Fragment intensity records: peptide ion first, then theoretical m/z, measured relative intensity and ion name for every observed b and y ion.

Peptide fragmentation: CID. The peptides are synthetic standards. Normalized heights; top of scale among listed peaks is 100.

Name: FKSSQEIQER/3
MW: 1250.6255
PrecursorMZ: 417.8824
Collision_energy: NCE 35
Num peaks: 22
175.119 8 y1
216.614 4 y3^2
273.156 17 y4^2
276.171 13 b2
289.650 13 b5^2
304.162 17 y2
337.677 5 y5^2
354.172 23 b6^2
401.706 22 y6^2
410.714 33 b7^2
432.220 100 y3
445.222 1 y7^2
450.235 1 b4
474.743 8 b8^2
488.738 7 y8^2
539.264 3 b9^2
545.304 32 y4
552.786 7 y9^2
578.293 6 b5
674.347 16 y5
707.336 33 b6
820.420 2 b7

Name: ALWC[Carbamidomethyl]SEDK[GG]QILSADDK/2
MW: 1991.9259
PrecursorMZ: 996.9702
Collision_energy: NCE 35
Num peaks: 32
371.208 4 b3
377.167 13 y3
448.204 18 y4
531.238 7 b4
535.236 82 y5
618.270 3 b5
648.320 63 y6
729.856 3 b11^2
731.855 2 y12^2
747.313 5 b6
761.404 33 y7
773.372 2 b12^2
811.870 30 y13^2
862.340 19 b7
866.404 1 b14^2
889.463 21 y8
904.910 100 y14^2
923.917 4 b15^2
961.452 7 y15^2
1104.478 15 b8
1131.600 34 y9
1232.536 16 b9
1246.627 24 y10
1345.620 31 b10
1375.670 12 y11
1458.705 48 b11
1462.702 31 y12
1545.737 14 b12
1616.774 9 b13
1622.733 11 y13
1731.801 14 b14
1846.828 4 b15

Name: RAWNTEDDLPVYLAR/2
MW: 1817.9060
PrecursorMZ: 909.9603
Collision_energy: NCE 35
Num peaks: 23
473.771 1 y8^2
522.303 1 y4
528.268 2 b4
599.778 2 b10^2
629.315 1 b5
718.425 7 y6
730.844 2 b12^2
758.358 7 b6
831.509 100 y7
873.385 39 b7
946.536 38 y8
988.412 84 b8
1061.563 8 y9
1101.496 12 b9
1190.605 2 y10
1291.653 2 y11
1297.617 7 b11
1405.696 2 y12
1460.680 3 b12
1573.765 2 b13
1591.775 3 y13
1644.802 5 b14
1662.812 3 y14

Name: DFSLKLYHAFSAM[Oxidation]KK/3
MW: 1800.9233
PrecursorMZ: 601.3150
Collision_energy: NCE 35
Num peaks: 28
263.103 6 b2
350.135 6 b3
399.713 6 y7^2
434.234 2 b7^2
463.219 2 b4
468.242 11 y8^2
493.280 8 y4
502.764 38 b8^2
538.282 27 b9^2
549.774 8 y9^2
580.312 100 y5
591.314 5 b5
606.316 3 y10^2
611.816 5 b10^2
655.332 6 b11^2
670.363 27 y11^2
690.851 3 b12^2
704.398 6 b6
726.905 13 y12^2
727.381 41 y6
764.369 10 b13^2
770.421 60 y13^2
798.418 27 y7
828.416 25 b14^2
867.461 11 b7
935.477 3 y8
1004.520 5 b8
1075.557 3 b9

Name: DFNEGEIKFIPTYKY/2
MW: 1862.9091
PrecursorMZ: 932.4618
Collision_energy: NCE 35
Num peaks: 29
310.176 10 y2
377.146 2 b3
473.239 9 y3
506.188 5 b4
574.287 4 y4
586.839 1 y9^2
645.822 1 b11^2
651.361 1 y10^2
671.340 98 y5
679.871 8 y11^2
692.252 13 b6
696.346 2 b12^2
744.393 4 y12^2
777.877 4 b13^2
784.424 18 y6
801.414 12 y13^2
805.336 18 b7
841.925 13 b14^2
874.948 41 y14^2
1059.587 21 y8
1080.500 24 b9
1172.671 17 y9
1193.584 100 b10
1290.636 3 b11
1301.714 3 y10
1358.735 14 y11
1391.684 8 b12
1487.778 2 y12
1554.747 17 b13

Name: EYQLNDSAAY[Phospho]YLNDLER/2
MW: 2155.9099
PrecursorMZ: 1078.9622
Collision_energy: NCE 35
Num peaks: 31
304.162 1 y2
417.246 9 y3
421.172 4 b3
532.273 12 y4
534.256 5 b4
646.315 43 y5
648.299 4 b5
759.400 32 y6
763.326 7 b6
812.338 1 y13^2
850.358 6 b7
868.880 7 y14^2
921.395 8 b8
922.463 100 y7
932.909 16 y15^2
992.432 9 b9
1014.441 4 y16^2
1165.493 52 y8
1235.462 22 b10
1236.530 73 y9
1307.567 29 y10
1394.599 30 y11
1398.525 10 b11
1509.626 23 y12
1511.609 14 b12
1623.669 28 y13
1625.652 10 b13
1736.753 10 y14
1740.679 3 b14
1853.763 2 b15
1982.806 4 b16

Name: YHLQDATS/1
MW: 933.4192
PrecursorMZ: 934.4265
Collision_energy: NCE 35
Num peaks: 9
301.130 20 b2
414.214 25 b3
521.220 4 y5
542.272 24 b4
634.304 19 y6
657.299 40 b5
728.336 100 b6
771.363 7 y7
829.384 86 b7

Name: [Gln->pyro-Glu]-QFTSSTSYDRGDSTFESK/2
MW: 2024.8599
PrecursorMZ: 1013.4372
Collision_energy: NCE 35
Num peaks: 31
360.155 10 b3
363.187 3 y3
510.256 12 y4
571.260 2 y10^2
607.260 2 b11^2
611.304 6 y5
635.267 1 b6
664.773 2 b12^2
696.307 2 y12^2
698.336 49 y6
722.299 3 b7
746.831 11 y13^2
813.362 7 y7
833.863 11 y15^2
870.384 7 y8
884.387 9 y16^2
885.362 2 b8
940.384 7 b17^2
1026.485 54 y9
1141.512 15 y10
1156.491 6 b10
1304.575 7 y11
1328.539 100 b12
1391.607 21 y12
1415.571 10 b13
1492.655 7 y13
1516.619 22 b14
1663.687 8 b15
1666.719 2 y15
1792.730 47 b16
1879.762 6 b17

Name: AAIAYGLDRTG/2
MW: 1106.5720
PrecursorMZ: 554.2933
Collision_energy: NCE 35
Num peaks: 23
177.087 9 y2
256.166 16 b3
281.153 1 y5^2
309.664 2 y6^2
327.203 24 b4
333.188 8 y3
391.196 7 y7^2
426.714 8 y8^2
448.215 32 y4
466.253 35 b9^2
483.256 42 y9^2
490.266 50 b5
516.777 100 b10^2
518.775 36 y10^2
547.287 11 b6
561.299 13 y5
618.321 81 y6
660.372 34 b7
775.398 17 b8
781.384 66 y7
852.421 33 y8
931.500 35 b9
965.505 4 y9

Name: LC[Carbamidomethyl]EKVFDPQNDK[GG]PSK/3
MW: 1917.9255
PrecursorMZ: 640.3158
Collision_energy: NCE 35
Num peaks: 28
274.122 4 b2
331.198 10 y3
344.685 1 y5^2
401.706 2 y6^2
403.165 1 b3
446.715 5 b7^2
495.242 2 b8^2
514.262 100 y8^2
531.260 2 b4
559.271 11 b9^2
571.775 7 y9^2
573.336 17 y4
616.292 5 b10^2
630.328 11 b5
673.806 6 b11^2
688.362 8 y5
694.844 2 y11^2
758.891 4 y12^2
777.396 8 b6
794.875 13 b12^2
802.405 21 y6
823.413 23 y13^2
886.917 2 b14^2
892.423 61 b7
903.428 9 y14^2
930.464 1 y7
1027.517 4 y8
1117.535 2 b9

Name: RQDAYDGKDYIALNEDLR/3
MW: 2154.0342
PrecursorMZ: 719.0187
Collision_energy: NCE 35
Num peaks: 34
285.167 2 b2
288.203 29 y2
400.194 8 b3
403.230 2 y3
471.231 7 b4
472.264 2 y8^2
525.236 25 b9^2
532.273 5 y4
553.796 1 y9^2
606.768 16 b10^2
611.309 1 y10^2
634.294 23 b5
646.315 19 y5
663.310 18 b11^2
675.357 5 y11^2
698.828 9 b12^2
703.867 29 y12^2
749.321 29 b6
755.370 12 b13^2
759.400 23 y6
761.381 8 y13^2
806.343 10 b7
812.392 4 b14^2
830.437 47 y7
876.913 5 b15^2
878.431 12 y15^2
934.438 100 b8
935.945 39 y16^2
943.521 18 y8
990.969 3 b17^2
1049.465 5 b9
1106.584 10 y9
1221.611 6 y10
1325.612 1 b11

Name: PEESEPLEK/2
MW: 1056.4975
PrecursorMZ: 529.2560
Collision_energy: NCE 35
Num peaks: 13
227.103 30 b2
276.155 3 y2
356.145 20 b3
443.177 4 b4
486.292 39 y4
572.220 13 b5
615.335 6 y5
669.273 2 b6
702.367 34 y6
782.357 4 b7
831.409 100 y7
911.399 8 b8
960.452 27 y8

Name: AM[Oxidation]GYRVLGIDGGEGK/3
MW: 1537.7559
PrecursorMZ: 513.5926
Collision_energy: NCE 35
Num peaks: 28
204.134 2 y2
219.080 4 b2
281.627 1 y6^2
338.169 2 y7^2
347.671 4 b6^2
366.680 2 y8^2
390.198 19 y4
404.213 15 b7^2
423.222 2 y9^2
432.723 4 b8^2
447.220 9 y5
489.266 6 b9^2
546.779 6 b10^2
550.807 3 y11^2
562.247 21 y6
595.266 2 b5
632.338 5 y12^2
660.849 100 y13^2
668.322 3 b13^2
675.331 3 y7
694.334 4 b6
696.832 1 b14^2
732.352 25 y8
734.367 5 y14^2
807.418 4 b7
845.436 1 y9
864.440 4 b8
977.524 1 b9